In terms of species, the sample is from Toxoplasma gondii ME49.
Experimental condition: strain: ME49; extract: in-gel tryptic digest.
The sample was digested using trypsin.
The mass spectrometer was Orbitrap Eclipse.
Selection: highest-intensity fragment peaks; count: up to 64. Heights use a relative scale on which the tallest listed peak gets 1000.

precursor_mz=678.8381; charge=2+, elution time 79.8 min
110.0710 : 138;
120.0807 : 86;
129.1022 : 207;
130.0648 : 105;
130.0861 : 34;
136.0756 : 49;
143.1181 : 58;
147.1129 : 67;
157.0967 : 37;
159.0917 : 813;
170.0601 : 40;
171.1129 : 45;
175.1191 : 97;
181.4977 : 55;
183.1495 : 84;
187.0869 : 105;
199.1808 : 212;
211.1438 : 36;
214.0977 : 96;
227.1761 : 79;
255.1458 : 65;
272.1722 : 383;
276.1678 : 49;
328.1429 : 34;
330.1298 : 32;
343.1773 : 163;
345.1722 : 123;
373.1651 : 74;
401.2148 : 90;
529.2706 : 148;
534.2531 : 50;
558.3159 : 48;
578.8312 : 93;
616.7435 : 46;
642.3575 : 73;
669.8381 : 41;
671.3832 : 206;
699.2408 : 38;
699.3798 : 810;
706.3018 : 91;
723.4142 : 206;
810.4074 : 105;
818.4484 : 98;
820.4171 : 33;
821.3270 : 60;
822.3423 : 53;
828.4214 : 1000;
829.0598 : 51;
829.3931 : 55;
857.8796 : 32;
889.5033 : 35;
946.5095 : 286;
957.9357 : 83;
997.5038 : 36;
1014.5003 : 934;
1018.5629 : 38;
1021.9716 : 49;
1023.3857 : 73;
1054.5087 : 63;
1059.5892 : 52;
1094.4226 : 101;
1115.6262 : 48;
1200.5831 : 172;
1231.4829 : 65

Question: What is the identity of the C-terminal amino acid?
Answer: Arginine, i.e. R.

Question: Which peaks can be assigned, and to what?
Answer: a2 129.1022; internal-GL-CO 143.1181; b2 157.0967; imm. W 159.0917; internal-GL 171.1129; y1 175.1191; y2-NH3 255.1458; y2 272.1722; b3 343.1773; internal-WW-CO 345.1722; internal-WW 373.1651; y3 401.2148; y4 529.2706; y5 642.3575; precursor-H2O²⁺ 669.8381; y6 699.3798; y7 828.4214; y8 1014.5003; y9 1200.5831

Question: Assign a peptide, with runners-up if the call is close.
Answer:
#1 GVWWEGLQEPR (prob. 99%)

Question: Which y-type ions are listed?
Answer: y1, y2, y3, y4, y5, y6, y7, y8 and y9.